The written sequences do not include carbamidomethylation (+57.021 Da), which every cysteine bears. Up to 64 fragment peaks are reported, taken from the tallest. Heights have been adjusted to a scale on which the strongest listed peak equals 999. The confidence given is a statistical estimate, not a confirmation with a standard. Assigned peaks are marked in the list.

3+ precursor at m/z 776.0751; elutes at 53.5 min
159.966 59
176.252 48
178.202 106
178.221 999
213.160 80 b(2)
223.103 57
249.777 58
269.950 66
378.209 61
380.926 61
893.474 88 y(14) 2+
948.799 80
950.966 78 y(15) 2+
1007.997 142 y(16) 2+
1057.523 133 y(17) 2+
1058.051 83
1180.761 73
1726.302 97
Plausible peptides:
* VLVNDAQK[GG]VTEGQQERLER (confidence 0.60)
Measured neutral mass: 2325.203 Da

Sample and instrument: Sample origin: Homo sapiens. Recorded for this sample: strain: HEK293T; material: cells; genotype: mysterin RING finger mutant (H4014N) overexpression; extract: K-ε-GG ubiquitin remnant peptide enrichment. Proteins were subjected to digestion with trypsin. Acquisition: HCD on Orbitrap Fusion Lumos.